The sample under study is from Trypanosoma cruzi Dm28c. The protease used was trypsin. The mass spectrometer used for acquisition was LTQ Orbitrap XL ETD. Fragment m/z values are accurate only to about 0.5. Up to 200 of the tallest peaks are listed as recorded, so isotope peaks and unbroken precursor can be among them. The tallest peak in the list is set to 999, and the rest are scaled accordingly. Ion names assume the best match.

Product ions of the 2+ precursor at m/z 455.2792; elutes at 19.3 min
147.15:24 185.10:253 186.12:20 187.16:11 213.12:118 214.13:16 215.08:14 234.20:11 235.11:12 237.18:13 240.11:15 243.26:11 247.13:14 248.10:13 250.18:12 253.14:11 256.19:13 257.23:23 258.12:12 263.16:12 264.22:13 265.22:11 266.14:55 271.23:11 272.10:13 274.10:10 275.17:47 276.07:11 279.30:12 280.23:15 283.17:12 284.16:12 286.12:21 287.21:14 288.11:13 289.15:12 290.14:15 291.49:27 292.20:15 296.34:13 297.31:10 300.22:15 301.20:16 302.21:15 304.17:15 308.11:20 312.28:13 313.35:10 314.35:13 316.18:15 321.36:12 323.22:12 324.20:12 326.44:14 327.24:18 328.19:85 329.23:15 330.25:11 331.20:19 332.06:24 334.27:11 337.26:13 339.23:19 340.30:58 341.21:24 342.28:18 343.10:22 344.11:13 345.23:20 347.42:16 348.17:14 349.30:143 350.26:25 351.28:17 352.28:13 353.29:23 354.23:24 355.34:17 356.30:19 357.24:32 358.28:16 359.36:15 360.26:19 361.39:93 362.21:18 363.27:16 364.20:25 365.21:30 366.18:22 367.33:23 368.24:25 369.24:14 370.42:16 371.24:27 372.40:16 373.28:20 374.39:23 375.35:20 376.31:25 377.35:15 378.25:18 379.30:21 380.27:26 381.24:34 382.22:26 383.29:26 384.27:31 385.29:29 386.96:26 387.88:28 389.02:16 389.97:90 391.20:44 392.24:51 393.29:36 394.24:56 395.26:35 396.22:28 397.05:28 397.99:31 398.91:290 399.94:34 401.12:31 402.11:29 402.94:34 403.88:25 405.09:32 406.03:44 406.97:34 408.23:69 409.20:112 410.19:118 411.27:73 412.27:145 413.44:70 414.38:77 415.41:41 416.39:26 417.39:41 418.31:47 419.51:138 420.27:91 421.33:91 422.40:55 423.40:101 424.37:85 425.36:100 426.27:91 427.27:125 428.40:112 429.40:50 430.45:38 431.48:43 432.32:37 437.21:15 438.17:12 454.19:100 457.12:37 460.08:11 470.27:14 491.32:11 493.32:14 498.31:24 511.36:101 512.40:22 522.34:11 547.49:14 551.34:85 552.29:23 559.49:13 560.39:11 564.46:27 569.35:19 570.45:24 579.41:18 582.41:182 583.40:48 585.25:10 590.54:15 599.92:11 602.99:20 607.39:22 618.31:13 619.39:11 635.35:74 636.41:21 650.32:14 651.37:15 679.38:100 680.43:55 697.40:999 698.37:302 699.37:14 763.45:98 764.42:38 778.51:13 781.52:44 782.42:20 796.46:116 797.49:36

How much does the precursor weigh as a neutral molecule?
That works out to 908.544 Da: (m/z − 1.00728) × 2.

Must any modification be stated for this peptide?
No modification to report.

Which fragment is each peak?
147.15 y1; 185.10 a2; 213.12 b2; 257.23 y2-H2O; 275.17 y2; 328.19 b3; 349.30 y6++; 381.24 b4-H2O; 394.24 y3-H2O; 398.91 y7++; 412.27 y3; 498.31 b5; 511.36 y4; 512.40 y4 iso1; 582.41 y5; 583.40 y5 iso1; 635.35 b6; 636.41 b6 iso1; 679.38 y6-H2O; 697.40 y6; 698.37 y6 iso1; 763.45 b7; 764.42 b7 iso1; 796.46 y7; 797.49 y7 iso1

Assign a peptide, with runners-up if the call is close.
IVDAVHKK (secure, 99%)

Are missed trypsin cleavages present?
1; cleavage was missed after K7.